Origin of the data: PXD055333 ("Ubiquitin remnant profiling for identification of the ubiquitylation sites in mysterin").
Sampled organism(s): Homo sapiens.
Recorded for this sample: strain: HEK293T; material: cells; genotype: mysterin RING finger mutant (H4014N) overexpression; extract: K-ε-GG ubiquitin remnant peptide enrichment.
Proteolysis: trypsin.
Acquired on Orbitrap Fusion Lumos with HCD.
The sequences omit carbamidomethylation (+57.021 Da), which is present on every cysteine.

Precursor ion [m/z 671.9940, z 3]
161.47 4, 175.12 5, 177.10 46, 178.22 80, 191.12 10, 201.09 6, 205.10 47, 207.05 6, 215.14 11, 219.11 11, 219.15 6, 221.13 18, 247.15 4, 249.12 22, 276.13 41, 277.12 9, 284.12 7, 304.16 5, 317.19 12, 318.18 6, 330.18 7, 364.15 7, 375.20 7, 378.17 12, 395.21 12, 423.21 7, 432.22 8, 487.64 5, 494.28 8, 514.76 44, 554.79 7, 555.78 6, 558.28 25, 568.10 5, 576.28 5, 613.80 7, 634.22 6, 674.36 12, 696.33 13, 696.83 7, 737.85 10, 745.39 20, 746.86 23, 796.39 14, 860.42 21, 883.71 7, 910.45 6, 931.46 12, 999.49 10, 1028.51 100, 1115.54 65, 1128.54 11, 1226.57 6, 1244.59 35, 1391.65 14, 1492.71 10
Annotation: y1 +R (175.12); y3 +AA (317.19); y4 +D (432.22); y5 +K(+114.04) (674.36); y6 +A (745.39); y7 +D (860.42); y8 +A (931.46); y9 +P (1028.51); y9++ (514.76); y10 +S (1115.54); y10++ (558.28); y11 +E (1244.59); y12 +F (1391.65); y12++ (696.33); y13 +T (1492.71); y13++ (746.86); y14++ +V (796.39); b2 +GF (205.10); b3 +A (276.13); b4 +F (423.21); y11-H2O (1226.57); y11-H2O++ (613.80); y13-H2O++ (737.85); a2 (177.10); a4 (395.21); int. FA-CO (191.12); int. FA (219.11); int. TF-CO (221.13); int. FV (247.15); int. TF (249.12); int. FE (277.12); int. PAD (284.12); int. AFV (318.18); int. FES (364.15); int. TFE (378.17)
Proposed peptide: GFAFVTFESPADAK(+114.04)DAAR
Estimated confidence: 99%
Modifications: a diglycine remnant of ubiquitin on K14
Mass error: +0.5 ppm
Share of listed intensity explained: 77%
Bond coverage: 15 of 17
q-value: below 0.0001
Neutral mass: 2012.960 Da